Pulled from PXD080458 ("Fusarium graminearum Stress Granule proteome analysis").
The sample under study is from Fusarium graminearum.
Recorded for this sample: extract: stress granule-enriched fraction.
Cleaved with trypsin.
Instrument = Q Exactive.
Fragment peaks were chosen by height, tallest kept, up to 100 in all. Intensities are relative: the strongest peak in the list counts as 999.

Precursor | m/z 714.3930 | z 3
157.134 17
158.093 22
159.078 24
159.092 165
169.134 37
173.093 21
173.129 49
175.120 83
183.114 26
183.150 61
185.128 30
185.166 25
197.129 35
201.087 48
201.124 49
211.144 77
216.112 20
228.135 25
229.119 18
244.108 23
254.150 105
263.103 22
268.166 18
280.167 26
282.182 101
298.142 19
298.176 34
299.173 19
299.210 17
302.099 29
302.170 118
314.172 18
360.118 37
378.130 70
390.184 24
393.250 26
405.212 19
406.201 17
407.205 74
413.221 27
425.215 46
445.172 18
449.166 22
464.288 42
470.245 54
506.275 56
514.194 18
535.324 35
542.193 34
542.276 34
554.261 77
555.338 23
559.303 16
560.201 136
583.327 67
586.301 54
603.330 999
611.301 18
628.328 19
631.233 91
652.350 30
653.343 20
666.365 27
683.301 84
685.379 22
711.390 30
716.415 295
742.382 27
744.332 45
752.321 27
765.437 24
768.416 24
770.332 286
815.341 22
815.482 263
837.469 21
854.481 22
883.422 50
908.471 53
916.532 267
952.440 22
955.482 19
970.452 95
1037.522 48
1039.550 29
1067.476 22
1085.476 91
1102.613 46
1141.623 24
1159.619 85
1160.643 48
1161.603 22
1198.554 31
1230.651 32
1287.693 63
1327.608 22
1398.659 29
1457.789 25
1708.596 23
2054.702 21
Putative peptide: ASLPLAMGIGAGWTVIPVTMR
Est. probability: 0.99
Modifications: none; Elemental formula: C97H161N25O25S2; Precursor mass error: +1.6 ppm; Matched intensity: 63%; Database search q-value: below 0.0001; Protein match: MICOS complex subunit (FUG_LOCUS477319, A0A2H3FHW5); Protein's organism: Gibberella zeae
Matched peaks: 157.134 internal LA-CO; 158.093 y1-NH3; 159.078 b2; 159.092 W immonium; 169.134 internal PV-CO; 173.129 internal SL-CO; 175.120 y1; 183.114 internal SL-H2O; 183.150 internal LP-CO; 185.128 internal LA; 197.129 internal PV; 201.124 internal SL; 211.144 internal LP; 216.112 internal GW-CO; 228.135 internal GIG; 244.108 internal GW; 254.150 b3-H2O; 280.167 internal SLP-H2O; 282.182 internal PLA; 298.176 internal SLP; 299.173 internal GIGA; 302.170 y5^2+; 390.184 y3-NH3; 407.205 y3; 413.221 internal PLAM; 464.288 b5-H2O; 470.245 internal PLAMG; 506.275 y4; 535.324 b6-H2O; 583.327 internal PLAMGI; 586.301 y5-NH3; 603.330 y5; 666.365 b7-H2O; 716.415 y6; 815.482 y7; 854.481 b9; 916.532 y8; 1039.550 b12; 1102.613 y9; 1141.623 y10-H2O; 1159.619 y10; 1230.651 y11; 1287.693 y12; 1457.789 y14